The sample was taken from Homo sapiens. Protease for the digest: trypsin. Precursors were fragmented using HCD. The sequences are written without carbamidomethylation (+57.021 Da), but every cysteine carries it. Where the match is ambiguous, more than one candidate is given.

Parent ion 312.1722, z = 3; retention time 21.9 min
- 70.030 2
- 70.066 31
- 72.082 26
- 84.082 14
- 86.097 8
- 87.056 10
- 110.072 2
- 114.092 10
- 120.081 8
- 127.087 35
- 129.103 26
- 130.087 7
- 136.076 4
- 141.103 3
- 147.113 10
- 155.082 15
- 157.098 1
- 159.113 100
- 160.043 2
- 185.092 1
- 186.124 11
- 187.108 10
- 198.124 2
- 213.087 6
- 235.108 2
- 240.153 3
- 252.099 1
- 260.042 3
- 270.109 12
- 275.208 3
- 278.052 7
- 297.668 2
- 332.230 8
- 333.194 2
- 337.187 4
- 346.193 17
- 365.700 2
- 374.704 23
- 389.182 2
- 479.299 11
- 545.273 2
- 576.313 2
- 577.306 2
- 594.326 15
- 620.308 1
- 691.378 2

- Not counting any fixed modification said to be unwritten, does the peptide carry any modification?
  None.

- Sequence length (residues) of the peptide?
  9 residues.

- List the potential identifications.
  SVGPDFGKK (99%)

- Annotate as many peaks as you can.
  147.11: y1+; 275.21: y2+; 332.23: y3+; 479.30: y4+; 240.15: y4++; 594.33: y5+; 297.67: y5++; 691.38: y6+; 346.19: y6++; 374.70: y7++; 187.11: b2+; 129.10: y1-H2O+; 130.09: y1-NH3+; 576.31: y5-H2O+; 337.19: y6-H2O++; 365.70: y7-H2O++; 159.11: a2+; 127.09: int GP-CO; 155.08: int GP; 157.10: int VG; 185.09: int PD-CO; 186.12: int GK; 213.09: int PD; 270.11: int GPD; 333.19: int FGK; 545.27: int PDFGK; 70.07: imm(P); 72.08: imm(V); 84.08: imm(K-NH3); 120.08: imm(F)

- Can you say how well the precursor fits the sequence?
  Expected m/z 312.1713; deviation +3.0 ppm.

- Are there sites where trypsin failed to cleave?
  No cut occurred after K8, so the count is 1.

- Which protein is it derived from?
  DNA-dependent protein kinase catalytic subunit (PRKDC, P78527), residues 2695 to 2703.

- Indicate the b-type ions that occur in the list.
  b2.